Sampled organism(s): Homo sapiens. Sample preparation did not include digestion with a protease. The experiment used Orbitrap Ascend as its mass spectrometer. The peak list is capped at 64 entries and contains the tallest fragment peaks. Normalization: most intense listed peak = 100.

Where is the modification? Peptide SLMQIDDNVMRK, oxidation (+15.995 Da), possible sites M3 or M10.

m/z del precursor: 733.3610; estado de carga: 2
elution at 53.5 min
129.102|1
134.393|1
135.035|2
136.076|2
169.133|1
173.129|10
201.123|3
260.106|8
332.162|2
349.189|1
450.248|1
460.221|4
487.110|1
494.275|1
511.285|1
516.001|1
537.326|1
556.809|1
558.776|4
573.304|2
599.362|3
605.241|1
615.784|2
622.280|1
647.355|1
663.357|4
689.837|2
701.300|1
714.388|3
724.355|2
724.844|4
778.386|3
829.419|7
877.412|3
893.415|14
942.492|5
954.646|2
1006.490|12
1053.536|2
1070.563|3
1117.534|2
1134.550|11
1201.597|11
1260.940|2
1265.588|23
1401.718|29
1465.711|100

M10, not M3, is consistent with y7 at 893.415, y8 at 1006.490 and y9 at 1134.550. The site is M10, that is, SLMQIDDNVM[Oxidation]RK.

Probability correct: 99%
Assigned peaks: parent 1465.71, y10 1265.59, y7 893.42, y8 1006.49, y9 1134.55, y10-64 1201.60, a2 173.13, y8-64 942.49, parent-17(2+) 724.84, y5 663.36, y9-18(2+) 558.78, b4 460.22, b2 201.12, y6 778.39, y6-64 714.39, y5-64 599.36, parent-18(2+) 724.36, y9-17 1117.53, b5 573.30, y11(2+) 689.84, b3 332.16, y1-18 129.10, y3 450.25